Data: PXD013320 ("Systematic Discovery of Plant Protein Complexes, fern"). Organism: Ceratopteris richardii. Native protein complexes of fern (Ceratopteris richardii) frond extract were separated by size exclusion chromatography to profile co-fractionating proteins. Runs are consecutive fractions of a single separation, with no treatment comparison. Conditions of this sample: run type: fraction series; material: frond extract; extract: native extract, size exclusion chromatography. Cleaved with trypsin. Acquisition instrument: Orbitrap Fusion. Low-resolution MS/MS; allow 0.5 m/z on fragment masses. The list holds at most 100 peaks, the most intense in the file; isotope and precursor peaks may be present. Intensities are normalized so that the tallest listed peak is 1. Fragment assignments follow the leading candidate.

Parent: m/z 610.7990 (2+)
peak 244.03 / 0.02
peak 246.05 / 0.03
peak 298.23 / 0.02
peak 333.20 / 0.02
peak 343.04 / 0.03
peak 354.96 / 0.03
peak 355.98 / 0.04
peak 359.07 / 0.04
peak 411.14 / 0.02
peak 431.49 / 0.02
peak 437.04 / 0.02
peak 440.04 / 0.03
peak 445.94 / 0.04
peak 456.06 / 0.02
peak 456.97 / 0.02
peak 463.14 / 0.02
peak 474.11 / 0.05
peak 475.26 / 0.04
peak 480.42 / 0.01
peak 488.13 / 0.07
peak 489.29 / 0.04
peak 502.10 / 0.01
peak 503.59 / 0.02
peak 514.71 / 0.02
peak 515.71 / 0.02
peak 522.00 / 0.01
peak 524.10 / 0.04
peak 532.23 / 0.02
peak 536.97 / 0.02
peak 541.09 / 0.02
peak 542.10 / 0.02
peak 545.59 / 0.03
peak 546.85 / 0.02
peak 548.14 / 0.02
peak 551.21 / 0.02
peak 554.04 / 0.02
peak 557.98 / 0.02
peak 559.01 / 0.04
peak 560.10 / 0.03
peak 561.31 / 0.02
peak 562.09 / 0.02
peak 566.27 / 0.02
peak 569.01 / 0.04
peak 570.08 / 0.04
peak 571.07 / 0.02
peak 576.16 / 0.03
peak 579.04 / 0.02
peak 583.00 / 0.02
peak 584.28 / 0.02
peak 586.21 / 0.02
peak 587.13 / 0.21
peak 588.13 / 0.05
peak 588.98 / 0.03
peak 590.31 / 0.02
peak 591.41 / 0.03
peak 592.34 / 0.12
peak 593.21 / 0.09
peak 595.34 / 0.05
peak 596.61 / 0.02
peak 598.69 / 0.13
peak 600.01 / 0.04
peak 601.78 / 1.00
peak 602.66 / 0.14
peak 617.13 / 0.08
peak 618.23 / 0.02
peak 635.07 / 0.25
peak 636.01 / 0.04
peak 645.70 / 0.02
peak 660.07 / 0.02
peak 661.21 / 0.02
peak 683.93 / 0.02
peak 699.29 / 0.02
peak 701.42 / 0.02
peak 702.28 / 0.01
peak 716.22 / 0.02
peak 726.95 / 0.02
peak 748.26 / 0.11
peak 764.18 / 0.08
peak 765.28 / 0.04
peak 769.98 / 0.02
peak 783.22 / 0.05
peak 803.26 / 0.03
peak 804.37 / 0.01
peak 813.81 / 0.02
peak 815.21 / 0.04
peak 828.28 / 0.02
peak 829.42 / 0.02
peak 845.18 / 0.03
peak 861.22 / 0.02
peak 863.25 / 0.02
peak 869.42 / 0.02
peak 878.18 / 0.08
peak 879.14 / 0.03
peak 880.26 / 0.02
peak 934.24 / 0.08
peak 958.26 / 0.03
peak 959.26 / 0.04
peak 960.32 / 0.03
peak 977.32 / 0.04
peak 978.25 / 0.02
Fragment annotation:
246.05 → y_2 +AR
359.07 → y_3 +L
488.13 → y_4 +E
617.13 → y_5 +E
764.18 → y_6 +F
878.18 → y_7 +N
977.32 → y_8 +V
343.04 → b_3 +QDV
861.22 → y_7-NH3
959.26 → y_8-H2O
440.04 → b_4-NH3
587.13 → b_5-NH3
716.22 → b_6-NH3
845.18 → b_7-NH3
958.26 → b_8-NH3
576.16 → a_5
601.78 → parent-H2O 2+
588.13 → b_5-NH3 isotope
618.23 → y_5 isotope
765.28 → y_6 isotope
879.14 → y_7 isotope
978.25 → y_8 isotope
Best match: QDVNFEELAR
Conf.: 0.99
Modifications: none
Calculated mass: 1219.5833 Da
Precursor mass error: +0.1 ppm
Explained intensity: 43%
Bond coverage: 7 of 9
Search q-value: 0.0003
From protein: AAA+ ATPase domain-containing protein (KP509_14G077800, A0A8T2TGL0)
Residues: 410-419
Protein's organism: Ceratopteris richardii
Observed mass: 1219.583 Da